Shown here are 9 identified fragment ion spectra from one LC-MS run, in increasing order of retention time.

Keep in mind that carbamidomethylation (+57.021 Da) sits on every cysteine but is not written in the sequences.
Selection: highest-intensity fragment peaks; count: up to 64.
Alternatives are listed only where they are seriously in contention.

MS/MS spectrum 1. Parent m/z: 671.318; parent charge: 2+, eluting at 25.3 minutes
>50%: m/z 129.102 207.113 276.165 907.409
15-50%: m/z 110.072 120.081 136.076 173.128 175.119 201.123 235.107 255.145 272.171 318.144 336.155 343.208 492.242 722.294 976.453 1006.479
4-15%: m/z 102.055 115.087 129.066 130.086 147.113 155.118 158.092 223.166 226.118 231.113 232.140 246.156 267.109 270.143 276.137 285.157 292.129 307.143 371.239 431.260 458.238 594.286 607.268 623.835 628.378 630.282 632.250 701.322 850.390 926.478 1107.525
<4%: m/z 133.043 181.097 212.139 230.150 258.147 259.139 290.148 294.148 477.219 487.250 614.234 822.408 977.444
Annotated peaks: y(1)-H2O (129.102) | imm. Y (136.076) | y(1) (147.113) | y(10)++ (607.268) | y(1)-NH3 (130.086) | b(2)-H2O (226.118) | y(2)-H2O (276.137) | imm. E (102.055) | b(8) (977.444) | y(2)-CH4SO (230.150) | y(2) (294.148)
Assignment: KDAEELYQAM(ox)K (prob. 90%)

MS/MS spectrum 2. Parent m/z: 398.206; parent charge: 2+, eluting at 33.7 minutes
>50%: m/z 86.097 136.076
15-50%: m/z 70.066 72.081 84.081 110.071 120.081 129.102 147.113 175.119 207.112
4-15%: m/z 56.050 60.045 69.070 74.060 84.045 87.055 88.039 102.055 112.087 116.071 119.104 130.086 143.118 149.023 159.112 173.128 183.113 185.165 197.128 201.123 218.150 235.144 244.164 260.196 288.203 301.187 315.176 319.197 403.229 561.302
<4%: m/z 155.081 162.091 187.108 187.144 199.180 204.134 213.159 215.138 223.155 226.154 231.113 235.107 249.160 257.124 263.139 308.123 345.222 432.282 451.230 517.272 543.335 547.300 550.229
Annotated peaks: imm. Y (136.076) | imm. F (120.081) | imm. P (70.066) | imm. K-NH3 (84.081) | a(2) (207.112) | y(1)-H2O (129.102) | y(1) (147.113) | y(1)-NH3 (130.086) | a(1) (60.045) | y(2) (244.164) | y(3) (301.187) | y(5) (561.302) | b(2) (235.107) | y(2)-H2O (226.154)
Assignment: SFYPGPK (prob. 95%)

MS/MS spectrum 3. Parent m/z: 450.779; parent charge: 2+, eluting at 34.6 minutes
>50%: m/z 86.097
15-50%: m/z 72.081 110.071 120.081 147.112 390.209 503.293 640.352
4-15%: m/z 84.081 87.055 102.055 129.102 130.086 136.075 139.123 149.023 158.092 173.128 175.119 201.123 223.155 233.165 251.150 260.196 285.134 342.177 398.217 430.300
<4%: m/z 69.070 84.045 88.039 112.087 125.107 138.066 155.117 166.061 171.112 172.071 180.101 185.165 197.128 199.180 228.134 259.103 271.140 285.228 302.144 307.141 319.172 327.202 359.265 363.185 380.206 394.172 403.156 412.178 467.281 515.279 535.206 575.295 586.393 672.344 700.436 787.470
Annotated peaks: imm. L/I (86.097) | imm. V (72.081) | y(1) (147.112) | y(1)-H2O (129.102) | imm. K-NH3 (84.081) | a(2) (173.128) | b(2) (201.123) | y(1)-NH3 (130.086) | y(2) (260.196) | imm. N (87.055) | y(4) (430.300) | internal NGVA (342.177) | internal NGV (271.140) | internal GVA (228.134) | y(8) (787.470) | y(7) (700.436) | internal GVAV (327.202) | y(6) (586.393) | y(3) (359.265) | internal SNG (259.103)
Assignment: LSNGVAVIK (prob. 99%)

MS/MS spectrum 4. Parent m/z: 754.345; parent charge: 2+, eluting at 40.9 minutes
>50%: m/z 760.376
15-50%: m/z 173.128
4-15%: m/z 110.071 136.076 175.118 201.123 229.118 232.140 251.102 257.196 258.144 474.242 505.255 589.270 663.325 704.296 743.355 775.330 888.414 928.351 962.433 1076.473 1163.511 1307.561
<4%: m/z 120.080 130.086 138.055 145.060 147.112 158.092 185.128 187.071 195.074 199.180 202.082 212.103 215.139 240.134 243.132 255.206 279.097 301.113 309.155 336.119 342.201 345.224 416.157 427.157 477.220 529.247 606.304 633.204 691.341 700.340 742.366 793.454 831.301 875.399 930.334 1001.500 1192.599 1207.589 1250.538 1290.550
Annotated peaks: y(7) (760.376) | a(2) (173.128) | b(2) (201.123) | y(1) (175.118) | y(2) (232.140) | y(9) (962.433) | y(11) (1163.511) | y(5)-NH3 (589.270) | b(3) (258.144) | y(10) (1076.473) | y(7)-NH3 (743.355) | y(13) (1307.561) | y(6) (663.325) | y(4) (505.255) | y(8) (875.399) | internal SN (202.082) | internal GS (145.060) | y(7)-H2O (742.366) | internal PGTC (416.157) | y(3) (345.224) | y(5) (606.304) | y(1)-NH3 (158.092) | y(12) (1250.538) | y(13)-NH3 (1290.550) | b(3)-H2O (240.134)
Assignment: SIGSSNSDPGTCIGR (prob. 99%)

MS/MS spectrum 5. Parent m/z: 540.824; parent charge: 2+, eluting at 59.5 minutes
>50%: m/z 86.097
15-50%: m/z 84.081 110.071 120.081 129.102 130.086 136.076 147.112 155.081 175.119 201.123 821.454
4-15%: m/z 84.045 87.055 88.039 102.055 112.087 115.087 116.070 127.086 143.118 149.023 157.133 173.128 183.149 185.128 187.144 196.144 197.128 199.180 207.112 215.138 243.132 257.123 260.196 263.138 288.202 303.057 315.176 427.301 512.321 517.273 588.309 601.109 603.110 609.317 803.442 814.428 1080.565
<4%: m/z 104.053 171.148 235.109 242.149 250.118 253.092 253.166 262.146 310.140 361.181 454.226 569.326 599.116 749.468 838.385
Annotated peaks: imm. L/I (86.097) | y(1)-H2O (129.102) | imm. K-NH3 (84.081) | y(1) (147.112) | b(7) (821.454) | y(1)-NH3 (130.086) | a(2) (215.138) | y(2) (260.196) | imm. E-H2O (84.045) | a(1) (102.055) | b(7)-H2O (803.442) | imm. R-NH3 (112.087) | imm. D (88.039) | b(4) (512.321) | b(2) (243.132) | internal PPD (310.140) | y(5) (569.326)
Assignment: ELLRPPDIK (prob. 99%)

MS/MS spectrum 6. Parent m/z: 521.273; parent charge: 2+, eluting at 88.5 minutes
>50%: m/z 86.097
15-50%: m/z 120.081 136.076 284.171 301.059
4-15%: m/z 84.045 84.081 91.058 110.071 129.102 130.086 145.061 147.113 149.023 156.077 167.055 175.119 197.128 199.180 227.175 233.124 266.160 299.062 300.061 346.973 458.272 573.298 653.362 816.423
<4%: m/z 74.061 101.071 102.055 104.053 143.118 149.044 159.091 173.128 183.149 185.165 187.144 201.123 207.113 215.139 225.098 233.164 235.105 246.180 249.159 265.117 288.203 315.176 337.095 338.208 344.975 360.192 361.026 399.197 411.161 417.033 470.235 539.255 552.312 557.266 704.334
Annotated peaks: imm. L/I (86.097) | imm. F (120.081) | y(2) (284.171) | internal LL-CO (199.180) | imm. H (110.071) | y(1)-H2O (129.102) | imm. K-NH3 (84.081) | y(1) (147.113) | y(1)-NH3 (130.086) | y(2)-H2O (266.160) | a(2) (197.128) | internal LL (227.175) | a(1) (84.045) | y(5) (557.266) | internal SADH (411.161) | y(5)-H2O (539.255) | b(2)-H2O (207.113) | y(3) (399.197) | b(3) (338.208) | y(6) (704.334) | y(4) (470.235) | imm. Q (101.071)
Assignment: (pyro)-QLLFSADHK (prob. 99%)

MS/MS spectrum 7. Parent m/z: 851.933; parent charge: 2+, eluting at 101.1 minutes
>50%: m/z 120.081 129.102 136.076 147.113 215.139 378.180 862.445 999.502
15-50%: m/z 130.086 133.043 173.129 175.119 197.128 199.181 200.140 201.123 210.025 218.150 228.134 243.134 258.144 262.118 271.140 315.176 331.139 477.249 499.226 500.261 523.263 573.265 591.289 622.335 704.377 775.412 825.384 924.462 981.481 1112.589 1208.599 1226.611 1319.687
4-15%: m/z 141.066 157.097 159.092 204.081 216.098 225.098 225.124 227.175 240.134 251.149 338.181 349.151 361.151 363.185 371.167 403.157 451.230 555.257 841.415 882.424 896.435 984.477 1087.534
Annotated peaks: a(2) (215.139) | y(1)-H2O (129.102) | imm. F (120.081) | y(3) (378.180) | y(8) (862.445) | y(1) (147.113) | y(1)-NH3 (130.086) | b(2) (243.134) | y(7) (775.412) | y(2) (218.150) | b(9)-H2O (981.481) | b(11) (1226.611) | y(6) (704.377) | imm. C(cam) (133.043) | b(5)-H2O (573.265) | internal FN (262.118) | y(9)++ (500.261) | y(4) (477.249) | internal FNS-H2O (331.139) | b(11)-H2O (1208.599) | y(2)-NH3 (201.123) | y(2)-H2O (200.140) | internal LN (228.134) | internal HS (225.098) | b(7) (841.415) | internal FNS (349.151) | internal LH (251.149) | y(3)-NH3 (361.151) | internal SLH (338.181) | b(2)-H2O (225.124)
Assignment: EIFNSLHSALNVCAK (prob. 99%)

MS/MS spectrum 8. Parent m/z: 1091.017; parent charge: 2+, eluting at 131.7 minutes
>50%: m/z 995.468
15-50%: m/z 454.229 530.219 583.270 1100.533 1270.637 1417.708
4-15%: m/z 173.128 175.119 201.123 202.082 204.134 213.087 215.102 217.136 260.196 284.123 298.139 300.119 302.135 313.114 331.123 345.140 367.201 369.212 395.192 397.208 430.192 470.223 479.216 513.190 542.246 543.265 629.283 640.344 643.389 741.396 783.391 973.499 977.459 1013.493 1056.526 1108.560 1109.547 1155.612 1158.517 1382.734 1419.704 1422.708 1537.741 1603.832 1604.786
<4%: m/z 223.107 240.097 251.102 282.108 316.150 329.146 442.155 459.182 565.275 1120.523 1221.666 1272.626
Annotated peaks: y(9) (995.468) | y(5) (583.270) | b(5) (530.219) | y(4) (454.229) | y(7) (783.391) | b(2) (202.082) | y(10) (1108.560) | y(9)-H2O (977.459) | y(3) (367.201) | internal IDSN (430.192) | internal IDS-H2O (298.139) | y(2) (204.134) | b(3) (331.123) | internal PDSIE (542.246) | y(14) (1537.741) | internal PDS (300.119) | b(5)-NH3 (513.190) | internal SI (201.123) | internal SI-CO (173.128) | b(3)-H2O (313.114) | internal SEQ (345.140) | y(13) (1422.708) | internal PD (213.087) | internal IDS (316.150) | internal SY-CO (223.107) | internal EQA (329.146) | internal PDS-H2O (282.108) | internal SY (251.102) | b(4) (459.182) | b(4)-NH3 (442.155)
Assignment: NSEQAIDSNIIPDSIESYGK at M+1 (prob. 90%)

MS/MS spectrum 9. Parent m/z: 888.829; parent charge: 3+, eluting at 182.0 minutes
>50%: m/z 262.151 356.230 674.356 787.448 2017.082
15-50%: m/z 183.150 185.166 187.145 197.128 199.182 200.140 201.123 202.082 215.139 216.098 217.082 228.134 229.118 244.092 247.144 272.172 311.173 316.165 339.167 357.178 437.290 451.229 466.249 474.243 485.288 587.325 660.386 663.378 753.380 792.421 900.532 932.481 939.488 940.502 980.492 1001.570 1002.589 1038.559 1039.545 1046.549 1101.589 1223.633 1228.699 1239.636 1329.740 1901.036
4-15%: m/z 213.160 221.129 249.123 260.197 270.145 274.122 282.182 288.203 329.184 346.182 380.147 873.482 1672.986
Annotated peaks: y(6) (674.356) | y(7) (787.448) | b(3) (356.230) | y(9) (1001.570) | y(8) (900.532) | y(11) (1228.699) | internal IEN (357.178) | internal IEN-H2O (339.167) | y(5) (587.325) | y(4) (474.243) | y(12) (1329.740) | internal NLT-H2O (311.173) | internal IPA (282.182) | internal NLT (329.184) | y(3) (346.182)
Assignment: NKIPAIENLDNLTNLTILSIQGNR (prob. 90%)

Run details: Sample: Schistosoma mansoni. Experimental condition: material: male head; time: adult, 45 days after mouse infection; sex: male. Digestion enzyme: trypsin.